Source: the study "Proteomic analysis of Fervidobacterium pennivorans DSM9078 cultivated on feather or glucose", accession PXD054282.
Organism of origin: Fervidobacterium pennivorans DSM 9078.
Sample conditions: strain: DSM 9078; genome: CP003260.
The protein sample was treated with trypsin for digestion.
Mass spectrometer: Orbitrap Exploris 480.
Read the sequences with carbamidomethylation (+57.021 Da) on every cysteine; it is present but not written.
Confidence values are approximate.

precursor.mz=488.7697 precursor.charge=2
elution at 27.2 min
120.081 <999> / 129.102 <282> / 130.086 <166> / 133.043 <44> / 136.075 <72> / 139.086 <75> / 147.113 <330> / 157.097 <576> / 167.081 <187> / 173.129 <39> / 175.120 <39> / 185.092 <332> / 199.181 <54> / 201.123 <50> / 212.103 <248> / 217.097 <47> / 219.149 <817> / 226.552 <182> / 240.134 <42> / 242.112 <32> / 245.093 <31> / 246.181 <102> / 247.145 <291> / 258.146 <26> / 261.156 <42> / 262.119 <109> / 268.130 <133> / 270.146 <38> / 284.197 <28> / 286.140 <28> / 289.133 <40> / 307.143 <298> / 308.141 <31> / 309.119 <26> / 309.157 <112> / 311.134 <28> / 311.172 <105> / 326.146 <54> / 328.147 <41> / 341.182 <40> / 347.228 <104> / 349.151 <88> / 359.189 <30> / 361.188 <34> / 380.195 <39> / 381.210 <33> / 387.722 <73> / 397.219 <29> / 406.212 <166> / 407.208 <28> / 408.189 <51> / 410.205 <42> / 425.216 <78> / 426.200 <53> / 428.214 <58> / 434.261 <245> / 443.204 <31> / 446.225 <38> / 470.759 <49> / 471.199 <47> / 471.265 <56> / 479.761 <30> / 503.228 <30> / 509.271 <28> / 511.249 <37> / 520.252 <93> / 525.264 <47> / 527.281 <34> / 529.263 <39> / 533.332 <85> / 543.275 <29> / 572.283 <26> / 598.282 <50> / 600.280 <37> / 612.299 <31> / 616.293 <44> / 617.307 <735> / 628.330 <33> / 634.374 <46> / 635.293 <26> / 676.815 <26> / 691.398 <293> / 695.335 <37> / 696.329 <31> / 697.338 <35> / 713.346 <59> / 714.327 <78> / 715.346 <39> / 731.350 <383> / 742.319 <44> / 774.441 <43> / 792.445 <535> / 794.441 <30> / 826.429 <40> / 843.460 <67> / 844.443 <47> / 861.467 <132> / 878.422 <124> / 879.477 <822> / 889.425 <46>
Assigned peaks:
129.102 y_1-H2O
130.086 y_1-NH3
147.113 y_1
157.097 a_2
167.081 b_2-H2O
173.129 int TV-CO
185.092 b_2
201.123 int TV
246.181 y_2
258.146 a_3
268.130 b_3-H2O
286.140 b_3
347.228 y_3
359.189 int TGTV
387.722 y_8-H2O++
426.200 b_5-H2O
434.261 y_4
479.761 parent-H2O++
525.264 b_6-H2O
533.332 y_5
543.275 b_6
612.299 b_7-H2O
634.374 y_6
691.398 y_7
713.346 b_8-H2O
731.350 b_8
774.441 y_8-H2O
792.445 y_8
861.467 y_9-H2O
879.477 y_9
Peptide matches: {"PSTGTVSTVK": 0.99}
PTMs: none | Molecular formula: C41H73N11O16 | Matched intensity: 44% | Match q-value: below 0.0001 | Protein match: Carbohydrate ABC transporter membrane protein 2, CUT1 family (Ferpe_0195, H9UA03) | Protein positions: 60-69 | Precursor neutral mass: 975.525 Da | Order taken from the database: none